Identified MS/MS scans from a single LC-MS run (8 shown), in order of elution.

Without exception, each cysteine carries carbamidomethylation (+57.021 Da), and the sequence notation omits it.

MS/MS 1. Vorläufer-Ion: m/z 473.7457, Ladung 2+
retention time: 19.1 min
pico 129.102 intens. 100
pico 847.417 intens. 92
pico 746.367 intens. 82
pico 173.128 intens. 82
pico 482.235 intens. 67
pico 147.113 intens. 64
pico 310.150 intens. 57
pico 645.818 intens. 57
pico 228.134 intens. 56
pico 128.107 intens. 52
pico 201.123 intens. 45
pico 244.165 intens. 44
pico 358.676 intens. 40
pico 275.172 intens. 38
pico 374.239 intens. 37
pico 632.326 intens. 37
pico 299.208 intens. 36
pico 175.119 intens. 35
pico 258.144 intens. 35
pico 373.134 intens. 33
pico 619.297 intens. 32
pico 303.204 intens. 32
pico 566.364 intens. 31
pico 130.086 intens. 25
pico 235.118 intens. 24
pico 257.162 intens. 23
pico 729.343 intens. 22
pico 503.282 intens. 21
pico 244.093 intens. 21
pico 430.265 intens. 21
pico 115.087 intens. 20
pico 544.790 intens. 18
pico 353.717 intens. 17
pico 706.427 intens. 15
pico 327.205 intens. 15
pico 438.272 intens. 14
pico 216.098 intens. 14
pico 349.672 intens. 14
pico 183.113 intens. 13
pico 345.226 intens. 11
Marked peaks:
* 147.113 = y(1) +K
* 275.172 = y(2) +Q
* 374.239 = y(3) +V
* 503.282 = y(4) +E
* 632.326 = y(5) +E
* 746.367 = y(6) +N
* 847.417 = y(7) +T
* 201.123 = b(2) +VT
* 129.102 = y(1)-H2O
* 130.086 = y(1)-NH3
* 257.162 = y(2)-H2O
* 258.144 = y(2)-NH3
* 729.343 = y(6)-NH3
* 183.113 = b(2)-H2O
* 173.128 = a(2)
* 373.134 = int NEE
Candidate peptides: {"VTNEEVQK": 0.99}
PTMs: none
Chemical formula: C39H67N11O16
Monoisotopic mass: 945.4767 Da
Precursor mass error: +0.1 ppm

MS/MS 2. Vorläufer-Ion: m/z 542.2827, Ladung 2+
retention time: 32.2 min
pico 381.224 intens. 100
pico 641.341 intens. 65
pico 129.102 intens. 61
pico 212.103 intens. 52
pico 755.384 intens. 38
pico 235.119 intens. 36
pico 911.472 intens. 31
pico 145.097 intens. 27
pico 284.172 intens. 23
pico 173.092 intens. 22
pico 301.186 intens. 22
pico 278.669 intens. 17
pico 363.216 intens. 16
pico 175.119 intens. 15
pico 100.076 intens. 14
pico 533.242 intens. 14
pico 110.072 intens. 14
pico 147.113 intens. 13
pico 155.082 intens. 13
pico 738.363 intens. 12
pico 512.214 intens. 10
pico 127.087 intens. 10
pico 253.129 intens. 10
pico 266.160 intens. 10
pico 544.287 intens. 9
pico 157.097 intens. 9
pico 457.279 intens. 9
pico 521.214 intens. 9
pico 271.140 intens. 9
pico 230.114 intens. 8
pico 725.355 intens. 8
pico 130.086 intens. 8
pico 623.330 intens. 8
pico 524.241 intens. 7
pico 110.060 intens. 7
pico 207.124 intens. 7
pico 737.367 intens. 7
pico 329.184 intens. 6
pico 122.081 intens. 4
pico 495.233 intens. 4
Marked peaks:
* 147.113 = y(1) +K
* 284.172 = y(2) +H
* 381.224 = y(3) +P
* 544.287 = y(4) +Y
* 641.341 = y(5) +P
* 755.384 = y(6) +N
* 911.472 = y(8) +GV
* 173.092 = b(2) +AT
* 230.114 = b(3) +G
* 329.184 = b(4) +V
* 129.102 = y(1)-H2O
* 130.086 = y(1)-NH3
* 266.160 = y(2)-H2O
* 363.216 = y(3)-H2O
* 738.363 = y(6)-NH3
* 155.082 = b(2)-H2O
* 212.103 = b(3)-H2O
* 145.097 = a(2)
* 301.186 = a(4)
* 157.097 = int GV
* 207.124 = int PH-CO
* 235.119 = int PH
* 271.140 = int GVN
* 495.233 = int PYPH
* 110.072 = imm. H
Candidate peptides: {"ATGVNPYPHK": 0.99}
PTMs: none
Chemical formula: C49H74N14O14
Monoisotopic mass: 1082.5509 Da
Precursor mass error: -0.0 ppm

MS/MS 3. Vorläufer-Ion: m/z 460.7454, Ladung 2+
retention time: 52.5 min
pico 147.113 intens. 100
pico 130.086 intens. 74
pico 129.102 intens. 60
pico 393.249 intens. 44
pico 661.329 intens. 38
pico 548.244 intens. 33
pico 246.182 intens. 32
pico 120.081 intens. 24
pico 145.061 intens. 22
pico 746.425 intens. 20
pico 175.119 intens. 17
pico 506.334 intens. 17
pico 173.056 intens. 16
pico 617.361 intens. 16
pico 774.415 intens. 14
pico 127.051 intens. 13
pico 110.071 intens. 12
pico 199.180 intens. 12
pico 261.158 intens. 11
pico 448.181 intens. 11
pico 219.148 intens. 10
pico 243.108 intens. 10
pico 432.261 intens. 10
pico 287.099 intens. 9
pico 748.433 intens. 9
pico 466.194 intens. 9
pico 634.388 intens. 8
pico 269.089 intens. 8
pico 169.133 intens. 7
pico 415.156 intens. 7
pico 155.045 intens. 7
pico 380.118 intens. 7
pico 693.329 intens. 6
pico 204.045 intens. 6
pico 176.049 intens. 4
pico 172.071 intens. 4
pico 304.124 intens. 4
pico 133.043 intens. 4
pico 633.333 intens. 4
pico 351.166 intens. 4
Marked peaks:
* 147.113 = y(1) +K
* 246.182 = y(2) +V
* 393.249 = y(3) +F
* 506.334 = y(4) +I
* 634.388 = y(5) +Q
* 748.433 = y(6) +N
* 173.056 = b(2) +DG
* 287.099 = b(3) +N
* 415.156 = b(4) +Q
* 129.102 = y(1)-H2O
* 130.086 = y(1)-NH3
* 617.361 = y(5)-NH3
* 155.045 = b(2)-H2O
* 269.089 = b(3)-H2O
* 145.061 = a(2)
* 172.071 = int GN
* 243.108 = int NQ
* 261.158 = int IF
* 120.081 = imm. F
Candidate peptides: {"DGNQIFVK": 0.99}
PTMs: none
Chemical formula: C41H65N11O13
Monoisotopic mass: 919.4763 Da
Precursor mass error: -0.1 ppm

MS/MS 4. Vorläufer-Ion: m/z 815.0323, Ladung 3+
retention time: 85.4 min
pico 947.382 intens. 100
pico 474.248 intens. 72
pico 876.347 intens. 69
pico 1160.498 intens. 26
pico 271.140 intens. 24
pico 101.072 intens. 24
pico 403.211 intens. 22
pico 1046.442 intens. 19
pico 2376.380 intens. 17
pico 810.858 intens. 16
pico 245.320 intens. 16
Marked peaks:
* 403.211 = y(3) +PMR
* 474.248 = y(4) +A
* 876.347 = y(8)
* 947.382 = y(9) +A
* 1046.442 = y(10) +V
* 1160.498 = y(11) +N
* 271.140 = b(3) +AAQ
* 101.072 = imm. Q
Candidate peptides: {"AAQLEENDGGAQVNVAGDDDAPMR": 0.90}
PTMs: none
Chemical formula: C97H155N31O41S
Monoisotopic mass: 2442.0717 Da
Precursor mass error: +1.4 ppm
Protein match: Splicing factor 3A subunit 1 (SHCRBa_261_O20_F_270, A0A059Q077)

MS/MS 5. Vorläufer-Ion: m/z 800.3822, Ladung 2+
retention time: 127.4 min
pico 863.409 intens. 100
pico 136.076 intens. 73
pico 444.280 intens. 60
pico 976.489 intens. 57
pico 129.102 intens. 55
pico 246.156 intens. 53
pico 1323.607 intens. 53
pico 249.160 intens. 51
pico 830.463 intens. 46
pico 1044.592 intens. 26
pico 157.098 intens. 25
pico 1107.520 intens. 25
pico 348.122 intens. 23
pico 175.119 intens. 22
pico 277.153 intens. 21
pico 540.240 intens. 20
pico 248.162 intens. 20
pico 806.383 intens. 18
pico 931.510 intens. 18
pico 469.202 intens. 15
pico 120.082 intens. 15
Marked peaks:
* 175.119 = y(1) +R
* 246.156 = y(2) +A
* 806.383 = y(7)
* 863.409 = y(8) +G
* 976.489 = y(9) +I
* 1107.520 = y(10) +M
* 1323.607 = y(12) +SE
* 277.153 = b(2) +IY
* 249.160 = a(2)
* 348.122 = int SEM
* 136.076 = imm. Y
Candidate peptides: {"IYSEMIGNVMTDAR": 0.99}
PTMs: none
Chemical formula: C67H110N18O23S2
Monoisotopic mass: 1598.7433 Da
Precursor mass error: +4.1 ppm

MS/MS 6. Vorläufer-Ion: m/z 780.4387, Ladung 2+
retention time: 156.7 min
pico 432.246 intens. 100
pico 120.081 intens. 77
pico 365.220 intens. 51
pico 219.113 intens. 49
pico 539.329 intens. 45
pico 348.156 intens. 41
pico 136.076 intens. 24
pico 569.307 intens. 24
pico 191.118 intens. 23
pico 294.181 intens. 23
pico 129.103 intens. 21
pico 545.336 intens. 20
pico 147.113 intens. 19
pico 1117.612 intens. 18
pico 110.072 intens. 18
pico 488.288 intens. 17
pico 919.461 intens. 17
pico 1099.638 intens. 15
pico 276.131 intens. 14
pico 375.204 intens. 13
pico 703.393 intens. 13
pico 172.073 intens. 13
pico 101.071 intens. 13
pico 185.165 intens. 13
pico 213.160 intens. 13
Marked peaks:
* 147.113 = y(1) +K
* 432.246 = y(4) +PST
* 1099.638 = y(10)
* 219.113 = b(2) +FA
* 348.156 = b(3) +E
* 129.103 = y(1)-H2O
* 191.118 = a(2)
* 101.071 = imm. Q
* 120.081 = imm. F
Candidate peptides: {"FAEIALQLEIPSTK": 0.90}
PTMs: none
Chemical formula: C72H118N16O22
Monoisotopic mass: 1558.8607 Da
Precursor mass error: +1.4 ppm

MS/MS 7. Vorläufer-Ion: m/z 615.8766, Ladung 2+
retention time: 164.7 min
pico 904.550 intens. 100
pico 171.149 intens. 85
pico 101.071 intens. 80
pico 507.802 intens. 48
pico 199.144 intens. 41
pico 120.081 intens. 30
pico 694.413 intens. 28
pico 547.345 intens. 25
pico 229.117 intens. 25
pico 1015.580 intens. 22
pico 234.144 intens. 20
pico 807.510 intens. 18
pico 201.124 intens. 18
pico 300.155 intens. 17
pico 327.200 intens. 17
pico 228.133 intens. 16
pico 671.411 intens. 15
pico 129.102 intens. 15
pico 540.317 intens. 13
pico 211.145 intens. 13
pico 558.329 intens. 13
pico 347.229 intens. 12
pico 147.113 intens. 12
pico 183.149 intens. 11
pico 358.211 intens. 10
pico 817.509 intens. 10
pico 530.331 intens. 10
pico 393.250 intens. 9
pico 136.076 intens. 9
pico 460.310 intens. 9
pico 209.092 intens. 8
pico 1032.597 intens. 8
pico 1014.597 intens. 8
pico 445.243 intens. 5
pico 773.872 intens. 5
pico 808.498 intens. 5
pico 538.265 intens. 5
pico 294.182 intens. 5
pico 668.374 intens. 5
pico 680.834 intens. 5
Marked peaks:
* 147.113 = y(1) +K
* 234.144 = y(2) +S
* 347.229 = y(3) +L
* 460.310 = y(4) +L
* 547.345 = y(5) +S
* 694.413 = y(6) +F
* 904.550 = y(8) +PL
* 1032.597 = y(9) +Q
* 199.144 = b(2) +VV
* 327.200 = b(3) +Q
* 129.102 = y(1)-H2O
* 1014.597 = y(9)-H2O
* 1015.580 = y(9)-NH3
* 507.802 = y(9)-H2O++
* 171.149 = a(2)
* 183.149 = int PL-CO
* 201.124 = int SL
* 211.145 = int PL
* 228.133 = int VQ
* 358.211 = int PLF
* 445.243 = int PLFS
* 558.329 = int PLFSL
* 671.411 = int PLFSLL
* 101.071 = imm. Q
* 120.081 = imm. F
Candidate peptides: {"VVQPLFSLLSK": 0.99}
PTMs: none
Chemical formula: C59H99N13O15
Monoisotopic mass: 1229.7384 Da
Precursor mass error: +0.2 ppm

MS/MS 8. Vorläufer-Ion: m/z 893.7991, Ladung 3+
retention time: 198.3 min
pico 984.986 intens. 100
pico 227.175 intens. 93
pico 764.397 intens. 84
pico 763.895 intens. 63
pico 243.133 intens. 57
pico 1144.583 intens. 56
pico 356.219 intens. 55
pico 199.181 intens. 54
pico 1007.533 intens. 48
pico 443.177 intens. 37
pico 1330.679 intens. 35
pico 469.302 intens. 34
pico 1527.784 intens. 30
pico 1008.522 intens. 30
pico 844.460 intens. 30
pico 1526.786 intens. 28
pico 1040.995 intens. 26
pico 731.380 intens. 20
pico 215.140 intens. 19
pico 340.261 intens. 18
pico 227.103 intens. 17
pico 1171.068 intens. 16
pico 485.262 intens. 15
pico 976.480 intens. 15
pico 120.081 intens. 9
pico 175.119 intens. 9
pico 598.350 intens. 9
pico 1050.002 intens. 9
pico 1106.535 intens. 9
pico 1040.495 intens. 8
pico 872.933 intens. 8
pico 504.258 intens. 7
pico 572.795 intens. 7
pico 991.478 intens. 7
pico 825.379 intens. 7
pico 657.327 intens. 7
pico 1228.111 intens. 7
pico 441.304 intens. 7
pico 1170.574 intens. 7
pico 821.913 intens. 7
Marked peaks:
* 175.119 = y(1) +R
* 504.258 = y(4) +QNS
* 731.380 = y(6) +NI
* 844.460 = y(7) +L
* 1007.533 = y(8) +Y
* 1144.583 = y(9) +H
* 572.795 = y(9)++
* 1330.679 = y(10) +W
* 1526.786 = y(12) +PV
* 763.895 = y(12)++
* 984.986 = y(16)++
* 1170.574 = y(19)++ +ELE
* 227.175 = b(2) +LL
* 340.261 = b(3) +L
* 469.302 = b(4) +E
* 657.327 = y(10)-NH3++
* 976.480 = y(16)-NH3++
* 1040.495 = y(17)-H2O++
* 1040.995 = y(17)-NH3++
* 199.181 = a(2)
* 441.304 = a(4)
* 215.140 = int LE-CO
* 227.103 = int EP
* 243.133 = int LE
* 356.219 = int LLE
* 443.177 = int PETD
* 485.262 = int LELE
* 764.397 = y(12)++ isotope
* 1171.068 = y(19)++ isotope
* 1527.784 = y(12) isotope
Candidate peptides: {"LLLELEPETDPVWHYLNIQNSR": 0.99}
PTMs: none
Chemical formula: C122H187N31O37
Monoisotopic mass: 2678.3704 Da
Precursor mass error: +1.9 ppm

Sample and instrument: Proteolytic enzyme: trypsin. Instrument | Q Exactive.